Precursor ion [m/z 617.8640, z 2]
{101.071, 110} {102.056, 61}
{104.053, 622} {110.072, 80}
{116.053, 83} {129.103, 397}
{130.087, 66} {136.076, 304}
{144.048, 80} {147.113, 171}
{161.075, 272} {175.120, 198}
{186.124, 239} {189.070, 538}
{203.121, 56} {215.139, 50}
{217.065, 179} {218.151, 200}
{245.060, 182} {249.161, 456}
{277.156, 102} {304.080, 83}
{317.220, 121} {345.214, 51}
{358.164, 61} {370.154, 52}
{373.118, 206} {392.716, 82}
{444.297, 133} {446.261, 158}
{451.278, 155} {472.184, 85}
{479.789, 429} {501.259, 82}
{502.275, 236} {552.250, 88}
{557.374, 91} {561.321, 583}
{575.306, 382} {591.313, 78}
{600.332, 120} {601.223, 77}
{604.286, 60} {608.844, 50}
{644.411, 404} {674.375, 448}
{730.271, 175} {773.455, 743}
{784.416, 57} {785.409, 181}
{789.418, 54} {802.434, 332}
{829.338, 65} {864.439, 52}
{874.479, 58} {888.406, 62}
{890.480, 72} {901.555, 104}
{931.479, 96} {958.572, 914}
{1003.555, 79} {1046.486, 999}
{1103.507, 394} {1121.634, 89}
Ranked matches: {"LYGKESLGIVR": 0.99}
Formula: C56H95N15O16 | Monoisotopic mass: 1233.7081 Da | Precursor mass error: +4.3 ppm | Explained intensity: 36% | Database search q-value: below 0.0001 | Protein match: thioredoxin-dependent peroxiredoxin (DVU_0814, Q72DW5)
Peaks accounted for:
{101.071, 110}[n/a] {102.056, 61}[E immonium]
{104.053, 622}[n/a] {110.072, 80}[n/a]
{116.053, 83}[n/a] {129.103, 397}[n/a]
{130.087, 66}[n/a] {136.076, 304}[Y immonium]
{144.048, 80}[n/a] {147.113, 171}[n/a]
{161.075, 272}[n/a] {175.120, 198}[y1]
{186.124, 239}[n/a] {189.070, 538}[n/a]
{203.121, 56}[n/a] {215.139, 50}[n/a]
{217.065, 179}[n/a] {218.151, 200}[n/a]
{245.060, 182}[n/a] {249.161, 456}[a2]
{277.156, 102}[b2] {304.080, 83}[n/a]
{317.220, 121}[n/a] {345.214, 51}[n/a]
{358.164, 61}[n/a] {370.154, 52}[n/a]
{373.118, 206}[n/a] {392.716, 82}[n/a]
{444.297, 133}[y4] {446.261, 158}[n/a]
{451.278, 155}[y8^2+] {472.184, 85}[n/a]
{479.789, 429}[y9^2+] {501.259, 82}[n/a]
{502.275, 236}[n/a] {552.250, 88}[n/a]
{557.374, 91}[y5] {561.321, 583}[y10^2+]
{575.306, 382}[n/a] {591.313, 78}[b5]
{600.332, 120}[n/a] {601.223, 77}[n/a]
{604.286, 60}[n/a] {608.844, 50}[n/a]
{644.411, 404}[y6] {674.375, 448}[n/a]
{730.271, 175}[n/a] {773.455, 743}[y7]
{784.416, 57}[n/a] {785.409, 181}[n/a]
{789.418, 54}[n/a] {802.434, 332}[n/a]
{829.338, 65}[n/a] {864.439, 52}[n/a]
{874.479, 58}[n/a] {888.406, 62}[n/a]
{890.480, 72}[n/a] {901.555, 104}[y8]
{931.479, 96}[n/a] {958.572, 914}[y9]
{1003.555, 79}[n/a] {1046.486, 999}[n/a]
{1103.507, 394}[n/a] {1121.634, 89}[y10]

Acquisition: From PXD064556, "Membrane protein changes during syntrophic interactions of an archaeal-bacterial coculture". The study covers Nitratidesulfovibrio vulgaris str. Hildenborough and Methanococcus maripaludis S2. Recorded for this sample: material: whole cells; medium: CCMA medium, anaerobic, 37 °C; time: stationary phase. Proteins were proteolysed with trypsin. Instrument = Orbitrap Exploris 480; fragmentation = HCD.